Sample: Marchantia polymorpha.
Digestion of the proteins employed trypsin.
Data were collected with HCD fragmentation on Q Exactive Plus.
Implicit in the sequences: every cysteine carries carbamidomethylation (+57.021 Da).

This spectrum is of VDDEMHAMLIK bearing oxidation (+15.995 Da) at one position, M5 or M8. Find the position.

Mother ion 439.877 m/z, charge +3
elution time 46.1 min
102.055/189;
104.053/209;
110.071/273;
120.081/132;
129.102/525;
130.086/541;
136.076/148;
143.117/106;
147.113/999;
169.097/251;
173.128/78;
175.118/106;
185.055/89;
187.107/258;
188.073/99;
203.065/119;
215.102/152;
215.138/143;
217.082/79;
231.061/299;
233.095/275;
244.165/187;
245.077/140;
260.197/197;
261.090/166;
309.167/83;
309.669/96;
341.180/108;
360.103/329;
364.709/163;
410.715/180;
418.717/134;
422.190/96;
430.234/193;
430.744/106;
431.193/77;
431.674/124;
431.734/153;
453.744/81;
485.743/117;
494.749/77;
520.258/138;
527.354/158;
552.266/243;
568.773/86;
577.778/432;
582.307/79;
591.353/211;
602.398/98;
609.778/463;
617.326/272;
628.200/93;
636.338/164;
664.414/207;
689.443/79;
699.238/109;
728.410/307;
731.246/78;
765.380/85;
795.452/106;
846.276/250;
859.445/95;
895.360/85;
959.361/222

Position of the modification: M8. Written out: VDDEMHAM(+15.99)LIK. y6^2 at 364.709, y5 at 591.353 and y6 at 728.410 can be explained by M8 but not by M5.

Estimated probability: 99%
Fragment ions: 102.055 [immonium E], 104.053 [immonium M], 110.071 [immonium H], 129.102 [y1-H2O], 130.086 [y1-NH3], 147.113 [y1], 187.107 [a2], 215.102 [b2], 260.197 [y2], 360.103 [int DDE], 364.709 [y6^2], 430.234 [y7^2], 485.743 [y8-H2O^2], 494.749 [y8^2], 527.354 [y5-CH4SO], 552.266 [y9^2], 577.778 [y10-CH4SO^2], 591.353 [y5], 609.778 [y10^2], 664.414 [y6-CH4SO], 728.410 [y6], 795.452 [y7-CH4SO], 859.445 [y7]